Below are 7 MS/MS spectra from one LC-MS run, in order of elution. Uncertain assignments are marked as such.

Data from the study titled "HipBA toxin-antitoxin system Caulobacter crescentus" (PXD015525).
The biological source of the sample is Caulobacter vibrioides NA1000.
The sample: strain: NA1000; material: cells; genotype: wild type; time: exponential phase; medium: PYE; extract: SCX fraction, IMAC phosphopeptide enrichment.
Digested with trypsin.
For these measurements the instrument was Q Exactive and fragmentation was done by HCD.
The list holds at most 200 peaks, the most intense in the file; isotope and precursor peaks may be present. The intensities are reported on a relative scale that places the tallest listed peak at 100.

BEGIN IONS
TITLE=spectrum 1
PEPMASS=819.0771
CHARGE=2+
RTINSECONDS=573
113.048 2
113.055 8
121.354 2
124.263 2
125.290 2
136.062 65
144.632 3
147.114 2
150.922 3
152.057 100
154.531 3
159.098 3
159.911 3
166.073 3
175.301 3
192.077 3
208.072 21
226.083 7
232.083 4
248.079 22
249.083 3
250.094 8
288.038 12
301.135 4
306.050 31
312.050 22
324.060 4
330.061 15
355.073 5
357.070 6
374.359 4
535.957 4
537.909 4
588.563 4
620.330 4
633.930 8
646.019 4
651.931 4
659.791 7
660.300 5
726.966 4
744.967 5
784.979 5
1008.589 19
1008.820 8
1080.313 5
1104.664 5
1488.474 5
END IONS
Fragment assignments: none
Rank 1: unknown

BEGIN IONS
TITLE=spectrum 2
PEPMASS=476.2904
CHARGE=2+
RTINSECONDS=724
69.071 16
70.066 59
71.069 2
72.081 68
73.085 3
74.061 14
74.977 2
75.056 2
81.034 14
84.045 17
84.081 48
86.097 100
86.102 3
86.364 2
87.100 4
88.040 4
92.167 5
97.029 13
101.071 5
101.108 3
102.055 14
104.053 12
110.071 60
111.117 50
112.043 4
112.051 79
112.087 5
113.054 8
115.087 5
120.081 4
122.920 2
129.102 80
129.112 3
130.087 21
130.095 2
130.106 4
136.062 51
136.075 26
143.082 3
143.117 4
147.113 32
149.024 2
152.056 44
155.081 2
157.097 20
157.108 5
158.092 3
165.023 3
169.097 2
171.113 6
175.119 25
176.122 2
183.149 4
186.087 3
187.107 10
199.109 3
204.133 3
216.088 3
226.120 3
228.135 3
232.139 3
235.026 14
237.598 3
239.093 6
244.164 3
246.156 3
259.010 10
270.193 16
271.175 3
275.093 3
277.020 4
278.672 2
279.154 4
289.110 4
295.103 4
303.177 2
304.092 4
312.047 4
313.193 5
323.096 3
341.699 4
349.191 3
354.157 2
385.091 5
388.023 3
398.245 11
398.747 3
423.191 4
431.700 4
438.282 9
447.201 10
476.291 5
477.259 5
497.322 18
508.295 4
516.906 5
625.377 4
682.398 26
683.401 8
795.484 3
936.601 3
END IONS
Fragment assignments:
70.07  immonium P
71.07  immonium P M+1
72.08  immonium V
73.09  immonium V M+1
84.08  immonium K-NH3
86.10  immonium L/I
87.10  immonium L/I M+1
101.11  immonium K
112.09  immonium R-NH3
129.10  a2
129.11  immonium R
130.09  y1-NH3
147.11  y1
157.10  b2
186.09  int(GGA)
226.12  int(GAP)
228.14  int(LGG)
313.19  y6 2+
341.70  y7 2+
398.25  y8 2+
398.75  y8 2+ M+1
476.29  prec 2+
497.32  y4
625.38  y6
682.40  y7
683.40  y7 M+1
795.48  y8
Rank 1: GVLGGAPPRK
Confidence: tentative

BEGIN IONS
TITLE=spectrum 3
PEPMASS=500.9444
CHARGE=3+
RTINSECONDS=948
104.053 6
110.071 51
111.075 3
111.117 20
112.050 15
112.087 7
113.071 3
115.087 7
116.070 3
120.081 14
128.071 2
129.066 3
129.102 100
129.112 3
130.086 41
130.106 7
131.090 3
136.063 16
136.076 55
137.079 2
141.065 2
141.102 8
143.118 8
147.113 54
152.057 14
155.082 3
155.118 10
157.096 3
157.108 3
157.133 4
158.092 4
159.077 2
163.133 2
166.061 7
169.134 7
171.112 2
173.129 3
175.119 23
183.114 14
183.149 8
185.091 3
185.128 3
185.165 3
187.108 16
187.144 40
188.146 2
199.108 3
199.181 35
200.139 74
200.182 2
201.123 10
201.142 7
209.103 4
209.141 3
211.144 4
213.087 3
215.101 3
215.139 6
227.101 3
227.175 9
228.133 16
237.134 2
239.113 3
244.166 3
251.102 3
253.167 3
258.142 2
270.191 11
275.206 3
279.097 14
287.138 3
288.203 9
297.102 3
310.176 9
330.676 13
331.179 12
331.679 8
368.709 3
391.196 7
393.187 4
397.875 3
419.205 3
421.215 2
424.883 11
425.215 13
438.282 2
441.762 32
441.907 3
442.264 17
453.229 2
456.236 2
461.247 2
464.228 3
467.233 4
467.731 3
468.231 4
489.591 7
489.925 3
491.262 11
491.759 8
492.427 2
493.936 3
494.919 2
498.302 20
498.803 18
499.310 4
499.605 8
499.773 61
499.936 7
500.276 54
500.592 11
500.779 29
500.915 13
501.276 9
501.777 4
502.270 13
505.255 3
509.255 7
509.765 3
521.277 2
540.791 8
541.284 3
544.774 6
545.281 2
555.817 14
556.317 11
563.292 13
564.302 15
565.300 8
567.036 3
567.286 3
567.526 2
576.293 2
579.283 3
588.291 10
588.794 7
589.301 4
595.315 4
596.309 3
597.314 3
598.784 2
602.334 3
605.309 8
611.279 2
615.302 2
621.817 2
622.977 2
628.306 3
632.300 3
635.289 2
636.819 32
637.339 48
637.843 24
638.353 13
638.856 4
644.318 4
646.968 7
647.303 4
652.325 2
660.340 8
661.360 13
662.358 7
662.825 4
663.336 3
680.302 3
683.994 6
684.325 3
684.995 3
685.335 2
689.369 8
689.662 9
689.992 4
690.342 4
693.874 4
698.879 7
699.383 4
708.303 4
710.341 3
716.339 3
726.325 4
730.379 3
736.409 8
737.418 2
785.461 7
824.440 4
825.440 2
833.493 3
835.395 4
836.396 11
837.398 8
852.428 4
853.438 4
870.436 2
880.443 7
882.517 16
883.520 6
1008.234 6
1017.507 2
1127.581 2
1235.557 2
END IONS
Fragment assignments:
112.09  immonium R-NH3
129.10  y1-H2O
129.11  immonium R
130.09  y1-NH3
130.11  y1-H2O M+1
131.09  y1-NH3 M+1
136.08  immonium Y
137.08  immonium Y M+1
147.11  y1
200.14  a2
201.14  a2 M+1
228.13  b2
258.14  y4-NH3 2+
275.21  y2
391.20  b3
441.76  y7 2+
442.26  y7 2+ M+1
498.30  y8 2+
498.80  y8 2+ M+1
555.82  y9 2+
556.32  y9 2+ M+1
637.34  y10 2+
637.84  y10 2+ M+1
736.41  int(PPREQK)
737.42  int(PPREQK) M+1
785.46  y6
882.52  y7
883.52  y7 M+1
Rank 1: NLYDLPPREQKK
Confidence: good
Modified residues: none | Precursor mass error: +1.2 ppm | Matched intensity: 33% | Protein: Glutamine synthetase (glnA, A0A0H3C9D7) | Location: 396-407 | Organism: Caulobacter vibrioides

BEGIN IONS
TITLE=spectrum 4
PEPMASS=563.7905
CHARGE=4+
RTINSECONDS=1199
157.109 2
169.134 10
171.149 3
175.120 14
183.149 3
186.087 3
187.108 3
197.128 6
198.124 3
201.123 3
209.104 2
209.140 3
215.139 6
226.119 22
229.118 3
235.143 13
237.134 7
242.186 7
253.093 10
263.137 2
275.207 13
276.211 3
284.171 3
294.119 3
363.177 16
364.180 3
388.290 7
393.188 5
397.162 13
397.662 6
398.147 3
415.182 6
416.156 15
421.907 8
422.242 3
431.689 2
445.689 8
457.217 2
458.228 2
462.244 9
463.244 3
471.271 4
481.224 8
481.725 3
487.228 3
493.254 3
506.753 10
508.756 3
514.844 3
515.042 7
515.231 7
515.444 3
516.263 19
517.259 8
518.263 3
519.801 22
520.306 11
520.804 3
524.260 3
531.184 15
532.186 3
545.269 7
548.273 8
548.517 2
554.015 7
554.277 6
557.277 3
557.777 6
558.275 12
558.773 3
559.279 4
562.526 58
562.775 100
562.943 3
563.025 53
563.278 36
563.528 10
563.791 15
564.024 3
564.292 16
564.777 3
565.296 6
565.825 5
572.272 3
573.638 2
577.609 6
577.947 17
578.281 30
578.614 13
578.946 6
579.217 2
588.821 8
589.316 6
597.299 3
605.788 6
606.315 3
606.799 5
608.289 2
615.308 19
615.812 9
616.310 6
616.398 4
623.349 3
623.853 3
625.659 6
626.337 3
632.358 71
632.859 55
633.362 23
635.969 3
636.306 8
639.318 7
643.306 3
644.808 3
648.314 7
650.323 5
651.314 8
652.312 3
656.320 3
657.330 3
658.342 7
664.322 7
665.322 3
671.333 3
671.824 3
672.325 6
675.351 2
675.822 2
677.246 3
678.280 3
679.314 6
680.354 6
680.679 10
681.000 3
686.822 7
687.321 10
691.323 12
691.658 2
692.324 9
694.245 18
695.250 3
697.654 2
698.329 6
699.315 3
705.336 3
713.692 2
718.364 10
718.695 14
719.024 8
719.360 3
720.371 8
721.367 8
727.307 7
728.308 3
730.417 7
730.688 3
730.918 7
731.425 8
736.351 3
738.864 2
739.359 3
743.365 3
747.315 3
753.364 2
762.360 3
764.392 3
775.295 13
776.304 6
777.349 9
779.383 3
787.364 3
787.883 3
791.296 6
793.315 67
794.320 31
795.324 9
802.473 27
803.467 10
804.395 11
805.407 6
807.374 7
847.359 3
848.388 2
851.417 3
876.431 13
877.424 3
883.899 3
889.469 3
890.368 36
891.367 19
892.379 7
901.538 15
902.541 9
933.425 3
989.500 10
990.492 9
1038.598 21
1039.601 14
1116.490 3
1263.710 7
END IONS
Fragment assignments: none
Rank 1: no peptide assigned

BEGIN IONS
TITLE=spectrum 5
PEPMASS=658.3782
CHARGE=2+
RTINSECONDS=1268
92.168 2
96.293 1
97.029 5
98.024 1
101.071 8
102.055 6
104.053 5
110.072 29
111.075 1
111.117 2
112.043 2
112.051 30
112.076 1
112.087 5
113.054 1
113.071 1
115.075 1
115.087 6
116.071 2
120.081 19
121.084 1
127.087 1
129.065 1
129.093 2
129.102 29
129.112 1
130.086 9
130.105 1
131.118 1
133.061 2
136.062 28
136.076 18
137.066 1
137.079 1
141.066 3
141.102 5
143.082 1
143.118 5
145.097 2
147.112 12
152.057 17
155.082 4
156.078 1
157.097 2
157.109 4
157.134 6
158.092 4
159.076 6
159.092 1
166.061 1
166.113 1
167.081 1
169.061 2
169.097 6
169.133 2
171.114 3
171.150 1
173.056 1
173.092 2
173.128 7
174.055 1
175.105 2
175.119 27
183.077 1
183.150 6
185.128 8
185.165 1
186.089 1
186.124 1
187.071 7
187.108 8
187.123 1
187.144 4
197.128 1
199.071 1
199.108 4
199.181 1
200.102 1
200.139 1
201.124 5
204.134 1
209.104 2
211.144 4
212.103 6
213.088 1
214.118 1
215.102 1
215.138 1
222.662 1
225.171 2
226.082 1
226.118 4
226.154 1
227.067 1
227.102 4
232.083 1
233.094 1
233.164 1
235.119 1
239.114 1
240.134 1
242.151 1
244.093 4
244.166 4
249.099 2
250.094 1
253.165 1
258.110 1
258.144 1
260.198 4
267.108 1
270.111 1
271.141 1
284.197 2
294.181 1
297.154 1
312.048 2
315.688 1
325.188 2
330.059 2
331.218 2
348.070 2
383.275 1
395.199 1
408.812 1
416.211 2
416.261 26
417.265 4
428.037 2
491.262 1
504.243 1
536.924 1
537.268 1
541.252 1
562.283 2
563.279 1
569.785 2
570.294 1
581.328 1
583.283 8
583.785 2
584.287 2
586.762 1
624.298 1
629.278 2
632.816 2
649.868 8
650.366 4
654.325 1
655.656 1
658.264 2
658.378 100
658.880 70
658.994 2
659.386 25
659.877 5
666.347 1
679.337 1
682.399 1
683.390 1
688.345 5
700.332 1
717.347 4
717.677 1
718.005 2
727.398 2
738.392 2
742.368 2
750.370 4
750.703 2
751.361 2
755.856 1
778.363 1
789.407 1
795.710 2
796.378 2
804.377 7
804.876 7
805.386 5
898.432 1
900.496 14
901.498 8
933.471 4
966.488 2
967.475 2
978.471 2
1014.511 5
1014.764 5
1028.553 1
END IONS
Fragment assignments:
112.09  immonium R-NH3
129.11  a1
136.08  immonium Y
137.08  immonium Y M+1
157.11  y1-H2O
158.09  y1-NH3
175.12  y1
253.17  b2-NH3
383.28  b3
416.26  y4
417.27  y4 M+1
649.87  prec-NH3 2+
650.37  prec-NH3 2+ M+1
658.38  prec 2+
658.88  prec 2+ M+1
659.39  prec 2+ M+2
900.50  b8
901.50  b8 M+1
933.47  y9
1028.55  b10
Rank 1: RLLPAAYDAGIR
Confidence: tentative

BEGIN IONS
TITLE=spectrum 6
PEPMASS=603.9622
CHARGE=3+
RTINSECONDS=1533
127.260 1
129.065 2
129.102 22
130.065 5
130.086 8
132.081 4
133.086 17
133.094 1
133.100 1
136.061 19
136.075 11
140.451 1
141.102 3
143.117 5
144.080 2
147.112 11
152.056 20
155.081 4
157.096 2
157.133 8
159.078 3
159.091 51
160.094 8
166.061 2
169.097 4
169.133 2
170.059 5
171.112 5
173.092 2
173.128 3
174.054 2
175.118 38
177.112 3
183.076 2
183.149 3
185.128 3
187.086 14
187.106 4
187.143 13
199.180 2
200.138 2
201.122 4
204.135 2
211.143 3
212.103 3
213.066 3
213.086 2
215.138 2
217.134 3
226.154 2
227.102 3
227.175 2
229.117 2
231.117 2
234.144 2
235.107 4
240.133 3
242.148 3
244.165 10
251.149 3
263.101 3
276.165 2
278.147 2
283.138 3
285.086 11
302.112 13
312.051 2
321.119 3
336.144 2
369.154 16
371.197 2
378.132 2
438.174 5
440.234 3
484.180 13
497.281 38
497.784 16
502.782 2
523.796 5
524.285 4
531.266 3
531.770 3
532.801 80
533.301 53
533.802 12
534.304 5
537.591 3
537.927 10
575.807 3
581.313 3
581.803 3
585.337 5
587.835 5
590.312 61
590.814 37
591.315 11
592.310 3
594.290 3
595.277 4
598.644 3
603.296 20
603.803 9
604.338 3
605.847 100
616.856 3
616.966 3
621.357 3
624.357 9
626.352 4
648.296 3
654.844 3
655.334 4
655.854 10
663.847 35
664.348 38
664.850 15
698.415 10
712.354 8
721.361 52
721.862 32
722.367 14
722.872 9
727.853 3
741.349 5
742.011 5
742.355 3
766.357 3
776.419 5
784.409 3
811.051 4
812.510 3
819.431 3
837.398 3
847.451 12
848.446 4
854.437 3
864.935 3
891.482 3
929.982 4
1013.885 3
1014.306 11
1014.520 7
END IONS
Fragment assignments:
141.10  int(AP-CO)
155.08  a2
159.09  immonium W
160.09  immonium W M+1
169.10  int(AP)
173.13  int(VT-CO)
175.12  y1
183.08  b2
201.12  int(VT)
229.12  int(LD)
235.11  int(DF-CO)
263.10  int(DF)
302.11  int(WD)
369.15  b3
484.18  b4
497.28  y8 2+
497.78  y8 2+ M+1
523.80  y9-H2O 2+
524.29  y9-NH3 2+
532.80  y9 2+
533.30  y9 2+ M+1
533.80  y9 2+ M+2
534.30  y9 2+ M+3
581.31  y10-H2O 2+
581.80  y10-NH3 2+
590.31  y10 2+
590.81  y10 2+ M+1
591.32  y10 2+ M+2
654.84  y11-H2O 2+
655.33  y11-NH3 2+
663.85  y11 2+
664.35  y11 2+ M+1
664.85  y11 2+ M+2
712.35  y12-H2O 2+
721.36  y12 2+
721.86  y12 2+ M+1
722.37  y12 2+ M+2
722.87  y12 2+ M+3
Rank 1: (-17.03)-QAWDFDAPVTHRLDR
Confidence: good
Modified residues: cyclisation to pyroglutamate on the N-terminus | Precursor mass error: +2.9 ppm | Matched intensity: 54% | Protein: Lipopolysaccharide biosynthesis protein (CCNA_00667, A0A0H3C6B7) | Location: 110-124 | Organism: Caulobacter vibrioides

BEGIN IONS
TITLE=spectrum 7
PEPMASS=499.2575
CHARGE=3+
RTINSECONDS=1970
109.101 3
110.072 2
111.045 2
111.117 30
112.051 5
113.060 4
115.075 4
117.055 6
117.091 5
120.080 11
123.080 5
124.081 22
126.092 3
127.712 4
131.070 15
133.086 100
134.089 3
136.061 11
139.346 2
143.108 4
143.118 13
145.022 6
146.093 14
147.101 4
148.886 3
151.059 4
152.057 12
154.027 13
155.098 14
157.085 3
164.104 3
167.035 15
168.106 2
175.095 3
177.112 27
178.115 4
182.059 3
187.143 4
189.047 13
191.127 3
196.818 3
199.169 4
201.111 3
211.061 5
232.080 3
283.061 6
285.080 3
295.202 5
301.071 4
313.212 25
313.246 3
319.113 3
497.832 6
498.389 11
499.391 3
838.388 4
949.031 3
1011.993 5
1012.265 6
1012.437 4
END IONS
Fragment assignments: none
Rank 1: no peptide assigned